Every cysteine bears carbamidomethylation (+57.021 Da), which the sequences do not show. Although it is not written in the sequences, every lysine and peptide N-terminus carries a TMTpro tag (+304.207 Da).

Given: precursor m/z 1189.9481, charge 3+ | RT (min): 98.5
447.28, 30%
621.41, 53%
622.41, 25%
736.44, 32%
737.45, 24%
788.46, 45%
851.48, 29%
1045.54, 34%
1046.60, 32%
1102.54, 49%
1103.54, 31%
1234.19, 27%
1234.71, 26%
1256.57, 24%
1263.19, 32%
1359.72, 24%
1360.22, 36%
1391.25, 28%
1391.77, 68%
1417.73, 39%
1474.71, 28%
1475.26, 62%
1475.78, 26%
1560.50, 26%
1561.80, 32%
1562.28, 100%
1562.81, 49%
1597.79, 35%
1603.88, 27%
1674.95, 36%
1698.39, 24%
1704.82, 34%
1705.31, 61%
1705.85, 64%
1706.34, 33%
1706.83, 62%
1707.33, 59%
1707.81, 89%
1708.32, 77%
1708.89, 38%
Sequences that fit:
* AAPEDEQGPGPWIEIAFGKDDDAVYLR (high)
Formula: C149[13C]14H245N35[15N]4O50 | Monoisotopic mass: 3566.8179 Da | Matched intensity: 23% | Cleavages seen: 8 of 26 | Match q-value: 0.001 | Protein match: DUF397 domain-containing protein (KY5_3832, A0A291QAM1) | Stretches of unproven order: A1-A2, P3-D5, E6-Q7, P9-G10, P11-D20, A23-R27
Matched peaks:
447.28, 30% = b2
621.41, 53% = y5
622.41, 25% = y5 isotope
736.44, 32% = y6
737.45, 24% = n/a
788.46, 45% = b5
851.48, 29% = y7
1045.54, 34% = b7
1046.60, 32% = n/a
1102.54, 49% = b8
1103.54, 31% = b8 isotope
1234.19, 27% = n/a
1234.71, 26% = n/a
1256.57, 24% = b10
1263.19, 32% = n/a
1359.72, 24% = n/a
1360.22, 36% = n/a
1391.25, 28% = n/a
1391.77, 68% = n/a
1417.73, 39% = n/a
1474.71, 28% = b22^2
1475.26, 62% = n/a
1475.78, 26% = n/a
1560.50, 26% = n/a
1561.80, 32% = n/a
1562.28, 100% = n/a
1562.81, 49% = n/a
1597.79, 35% = n/a
1603.88, 27% = n/a
1674.95, 36% = n/a
1698.39, 24% = n/a
1704.82, 34% = n/a
1705.31, 61% = n/a
1705.85, 64% = n/a
1706.34, 33% = n/a
1706.83, 62% = n/a
1707.33, 59% = n/a
1707.81, 89% = n/a
1708.32, 77% = n/a
1708.89, 38% = n/a

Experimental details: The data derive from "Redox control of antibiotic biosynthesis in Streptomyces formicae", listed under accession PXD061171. The sample originates from Streptomyces formicae. Conditions of this sample: material: whole-cell biomass; medium: SFM agar; time: 5 days growth. Enzyme: trypsin. Acquisition details: instrument Orbitrap Eclipse, fragmentation CID. Fragment masses are of low resolution, good to about 0.5 m/z.